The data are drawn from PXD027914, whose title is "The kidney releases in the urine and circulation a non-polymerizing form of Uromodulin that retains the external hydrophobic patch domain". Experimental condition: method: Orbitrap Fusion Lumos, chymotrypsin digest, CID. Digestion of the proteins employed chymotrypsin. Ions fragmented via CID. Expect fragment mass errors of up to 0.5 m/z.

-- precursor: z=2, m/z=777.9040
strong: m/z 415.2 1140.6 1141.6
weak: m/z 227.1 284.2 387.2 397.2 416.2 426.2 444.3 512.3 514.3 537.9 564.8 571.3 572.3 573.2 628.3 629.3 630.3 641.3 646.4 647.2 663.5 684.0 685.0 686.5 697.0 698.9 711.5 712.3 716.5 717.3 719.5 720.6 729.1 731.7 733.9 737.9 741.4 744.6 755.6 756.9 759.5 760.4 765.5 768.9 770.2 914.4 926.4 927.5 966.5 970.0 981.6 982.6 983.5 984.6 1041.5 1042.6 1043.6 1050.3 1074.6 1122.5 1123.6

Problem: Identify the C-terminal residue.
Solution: L/I, leucine or isoleucine.

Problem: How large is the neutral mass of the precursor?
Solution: It comes to 1553.793 Da, via (m/z − 1.00728) × 2.

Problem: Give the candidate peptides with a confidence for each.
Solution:
1. ERLIEEGVDVPEGL (confident)

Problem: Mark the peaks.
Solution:
| m/z | ion |
|---|---|
| 415.2 | y4 |
| 514.3 | y5 +V |
| 629.3 | y6 +D |
| 914.4 | y9 +EGV |
| 1043.6 | y10 +E |
| 512.3 | b4 |
| 641.3 | b5 +E |
| 926.4 | b8 +EGV |
| 1041.5 | b9 +D |
| 1140.6 | b10 +V |
| 397.2 | y4-H2O |
| 1122.5 | b10-H2O |
| 768.9 | precursor-H2O^2 |
| 416.2 | y4 iso1 |
| 630.3 | y6 iso1 |
| 927.5 | b8 iso1 |
| 1042.6 | b9 iso1 |
| 1141.6 | b10 iso1 |

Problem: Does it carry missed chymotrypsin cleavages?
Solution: n = 1; after L3.

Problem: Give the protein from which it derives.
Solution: Pro-epidermal growth factor (EGF, P01133), residues 547 to 560.

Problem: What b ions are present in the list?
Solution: b4, b5, b8, b9 and b10.